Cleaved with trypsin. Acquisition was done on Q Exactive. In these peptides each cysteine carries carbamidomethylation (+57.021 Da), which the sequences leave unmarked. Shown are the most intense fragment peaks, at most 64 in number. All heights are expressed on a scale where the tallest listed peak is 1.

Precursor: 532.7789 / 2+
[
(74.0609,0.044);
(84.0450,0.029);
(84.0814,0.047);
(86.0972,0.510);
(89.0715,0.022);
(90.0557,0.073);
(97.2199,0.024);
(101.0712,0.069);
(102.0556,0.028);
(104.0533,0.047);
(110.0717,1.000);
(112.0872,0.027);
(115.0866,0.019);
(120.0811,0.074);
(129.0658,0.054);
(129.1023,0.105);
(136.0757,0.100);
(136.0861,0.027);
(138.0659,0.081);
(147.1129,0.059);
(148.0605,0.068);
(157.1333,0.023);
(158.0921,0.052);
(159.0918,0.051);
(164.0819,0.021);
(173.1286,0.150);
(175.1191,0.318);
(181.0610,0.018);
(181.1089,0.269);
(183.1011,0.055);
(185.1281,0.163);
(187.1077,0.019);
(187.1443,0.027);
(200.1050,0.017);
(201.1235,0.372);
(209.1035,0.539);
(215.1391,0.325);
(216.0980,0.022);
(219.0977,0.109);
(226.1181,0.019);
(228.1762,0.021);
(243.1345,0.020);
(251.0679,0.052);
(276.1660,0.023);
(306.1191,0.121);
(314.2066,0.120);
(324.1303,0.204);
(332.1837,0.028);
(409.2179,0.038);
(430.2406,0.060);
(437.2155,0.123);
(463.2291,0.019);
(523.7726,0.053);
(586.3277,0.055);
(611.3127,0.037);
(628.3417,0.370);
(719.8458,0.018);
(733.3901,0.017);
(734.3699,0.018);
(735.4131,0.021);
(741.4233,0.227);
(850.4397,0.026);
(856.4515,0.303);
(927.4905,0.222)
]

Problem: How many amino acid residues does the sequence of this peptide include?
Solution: Its length is 10 residues.

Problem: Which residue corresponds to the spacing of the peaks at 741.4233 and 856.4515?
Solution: The spacing of 115.0282 matches aspartate (D), whose residue mass is 115.0269.

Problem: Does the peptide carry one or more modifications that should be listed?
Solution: Nope.

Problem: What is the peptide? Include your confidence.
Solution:
* HADLPGLADR (99%)

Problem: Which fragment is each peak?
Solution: 110.07 = imm. H, 209.10 = b2, 86.10 = imm. L/I, 628.34 = y6, 175.12 = y1, 856.45 = y8, 181.11 = a2, 741.42 = y7, 927.49 = y9, 324.13 = b3, 185.13 = internal LA, 437.22 = b4, 306.12 = b3-H2O, 523.77 = prec-H2O++, 158.09 = y1-NH3, 409.22 = a4, 611.31 = y6-NH3, 112.09 = imm. R-NH3, 157.13 = internal LA-CO

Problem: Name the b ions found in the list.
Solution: b2, b3 and b4.

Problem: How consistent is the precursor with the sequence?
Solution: Compared with the calculated m/z (532.7778), the error amounts to +2.1 ppm.